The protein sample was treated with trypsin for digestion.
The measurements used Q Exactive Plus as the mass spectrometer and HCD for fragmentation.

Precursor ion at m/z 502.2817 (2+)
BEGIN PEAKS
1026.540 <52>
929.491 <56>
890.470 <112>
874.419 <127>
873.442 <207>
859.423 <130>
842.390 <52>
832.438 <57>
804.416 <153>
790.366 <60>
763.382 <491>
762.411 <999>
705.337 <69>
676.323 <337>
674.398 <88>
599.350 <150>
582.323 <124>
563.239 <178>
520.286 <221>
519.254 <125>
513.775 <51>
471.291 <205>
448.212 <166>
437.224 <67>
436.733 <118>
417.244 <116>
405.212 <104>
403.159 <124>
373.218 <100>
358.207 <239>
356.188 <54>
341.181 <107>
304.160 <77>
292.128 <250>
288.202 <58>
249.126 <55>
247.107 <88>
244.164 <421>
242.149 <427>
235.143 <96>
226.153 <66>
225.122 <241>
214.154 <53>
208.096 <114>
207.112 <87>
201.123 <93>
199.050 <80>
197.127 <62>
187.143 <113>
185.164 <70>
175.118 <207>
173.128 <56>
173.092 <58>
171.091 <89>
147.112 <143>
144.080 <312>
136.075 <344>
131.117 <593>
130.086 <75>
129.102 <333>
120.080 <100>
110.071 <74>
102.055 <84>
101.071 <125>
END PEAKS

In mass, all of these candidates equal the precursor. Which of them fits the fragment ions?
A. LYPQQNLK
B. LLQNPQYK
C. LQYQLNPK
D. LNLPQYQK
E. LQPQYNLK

C: LQYQLNPK.

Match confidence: near certain, 99%
Fragment annotation:
- 147.112: y1
- 244.164: y2
- 358.207: y3
- 471.291: y4
- 599.350: y5
- 762.411: y6
- 890.470: y7
- 242.149: b2
- 405.212: b3
- 129.102: y1-H2O
- 130.086: y1-NH3
- 226.153: y2-H2O
- 341.181: y3-NH3
- 582.323: y5-NH3
- 873.442: y7-NH3
- 437.224: y7-NH3²⁺
- 225.122: b2-NH3
- 214.154: a2
- 519.254: YQLN internal
- 101.071: imm Q
- 136.075: imm Y